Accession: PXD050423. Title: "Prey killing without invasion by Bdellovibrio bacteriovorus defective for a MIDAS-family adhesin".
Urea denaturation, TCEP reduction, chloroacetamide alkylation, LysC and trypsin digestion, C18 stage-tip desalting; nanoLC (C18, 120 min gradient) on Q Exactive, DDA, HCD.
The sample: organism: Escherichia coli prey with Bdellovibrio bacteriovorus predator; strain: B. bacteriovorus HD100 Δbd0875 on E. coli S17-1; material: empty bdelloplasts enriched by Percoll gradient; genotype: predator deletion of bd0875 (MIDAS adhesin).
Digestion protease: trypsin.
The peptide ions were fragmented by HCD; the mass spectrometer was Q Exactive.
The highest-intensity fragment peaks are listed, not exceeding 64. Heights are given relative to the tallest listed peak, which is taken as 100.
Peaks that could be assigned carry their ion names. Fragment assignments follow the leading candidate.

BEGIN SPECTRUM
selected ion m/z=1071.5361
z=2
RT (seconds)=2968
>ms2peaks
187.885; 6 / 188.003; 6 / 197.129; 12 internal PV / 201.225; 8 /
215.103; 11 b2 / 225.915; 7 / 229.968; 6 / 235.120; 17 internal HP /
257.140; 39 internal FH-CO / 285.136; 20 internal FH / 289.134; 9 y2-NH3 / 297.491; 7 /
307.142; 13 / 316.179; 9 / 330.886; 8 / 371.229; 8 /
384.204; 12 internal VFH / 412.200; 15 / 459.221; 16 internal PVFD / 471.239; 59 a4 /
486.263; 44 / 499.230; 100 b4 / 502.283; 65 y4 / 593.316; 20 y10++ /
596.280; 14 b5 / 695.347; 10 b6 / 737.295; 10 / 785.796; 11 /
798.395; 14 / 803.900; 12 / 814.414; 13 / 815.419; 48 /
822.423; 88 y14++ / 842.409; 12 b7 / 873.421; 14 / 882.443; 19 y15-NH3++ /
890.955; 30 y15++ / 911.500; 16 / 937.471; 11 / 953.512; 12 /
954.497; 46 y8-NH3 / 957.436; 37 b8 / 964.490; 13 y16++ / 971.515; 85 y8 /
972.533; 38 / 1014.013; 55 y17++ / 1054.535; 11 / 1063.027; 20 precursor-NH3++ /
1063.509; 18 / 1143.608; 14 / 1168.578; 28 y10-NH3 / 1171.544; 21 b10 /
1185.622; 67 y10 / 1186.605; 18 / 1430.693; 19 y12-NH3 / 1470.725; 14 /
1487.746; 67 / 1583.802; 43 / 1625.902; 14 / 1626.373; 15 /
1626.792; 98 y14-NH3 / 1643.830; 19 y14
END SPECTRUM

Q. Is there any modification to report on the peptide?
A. No, nothing to report.

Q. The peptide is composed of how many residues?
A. The peptide is 18 residues long.

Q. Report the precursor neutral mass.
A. Result 2141.058 Da; calc: (m/z − 1.00728) × 2.

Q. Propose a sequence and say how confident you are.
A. DVFHPVFDVDQQGRPVMR
Reliability: 99%
Also possible: n/a